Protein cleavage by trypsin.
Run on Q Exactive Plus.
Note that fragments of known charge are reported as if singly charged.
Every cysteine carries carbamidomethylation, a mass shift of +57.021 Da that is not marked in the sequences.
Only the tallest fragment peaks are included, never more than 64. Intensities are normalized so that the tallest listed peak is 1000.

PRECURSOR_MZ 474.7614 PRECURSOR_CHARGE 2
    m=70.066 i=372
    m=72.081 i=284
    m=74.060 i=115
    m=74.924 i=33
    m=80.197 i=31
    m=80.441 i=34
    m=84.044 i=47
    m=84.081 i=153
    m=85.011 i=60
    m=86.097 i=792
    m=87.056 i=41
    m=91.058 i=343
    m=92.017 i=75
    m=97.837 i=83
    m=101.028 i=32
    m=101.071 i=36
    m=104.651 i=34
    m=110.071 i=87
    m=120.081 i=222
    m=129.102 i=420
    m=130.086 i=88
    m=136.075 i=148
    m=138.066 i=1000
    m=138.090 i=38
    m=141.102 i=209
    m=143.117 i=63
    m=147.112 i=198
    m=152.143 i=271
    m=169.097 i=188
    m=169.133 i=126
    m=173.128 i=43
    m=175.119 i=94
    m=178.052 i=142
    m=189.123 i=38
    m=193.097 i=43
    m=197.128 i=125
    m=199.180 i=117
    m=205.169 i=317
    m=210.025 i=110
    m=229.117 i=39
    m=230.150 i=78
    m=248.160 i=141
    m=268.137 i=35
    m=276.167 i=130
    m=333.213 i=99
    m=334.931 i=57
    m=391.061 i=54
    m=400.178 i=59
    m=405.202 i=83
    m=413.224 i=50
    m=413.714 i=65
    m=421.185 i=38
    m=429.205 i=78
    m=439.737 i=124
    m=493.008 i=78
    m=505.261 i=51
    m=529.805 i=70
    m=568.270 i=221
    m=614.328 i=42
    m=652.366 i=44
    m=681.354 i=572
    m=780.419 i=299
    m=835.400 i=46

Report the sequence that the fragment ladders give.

Given a precursor m/z of 474.7614 and a charge of 2+, the neutral mass equals 947.508 Da.

The y ions, taken from the C-terminus, build up from water plus a proton (19.018):
y1 175.119: +156.101 = R
y2 276.167: +101.048 = T
y3 405.202: +129.035 = E
y4 568.270: +163.068 = Y
y5 681.354: +113.084 = L/I
y6 780.419: +99.065 = V
Spacing between the final y ion and MH+: 168.10 = a gap consistent with A + P

Together the steps give (168.10 Da)VLYETR, with each open stretch written as its mass. Each L may be isoleucine.

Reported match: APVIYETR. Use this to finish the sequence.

AP weighs 168.090, for the gap of 168.10.
Peptide mass: 947.508 Da (calculated).

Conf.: secure
Fragment assignments: 70.066 = imm P, 72.081 = imm V, 74.060 = imm T, 84.044 = imm E-H2O, 86.097 = imm L/I, 136.075 = imm Y, 141.102 = a2+, 169.097 = b2+, 175.119 = y1+, 276.167 = y2+, 405.202 = y3+, 505.261 = internal VIYE, 568.270 = y4+, 681.354 = y5+, 780.419 = y6+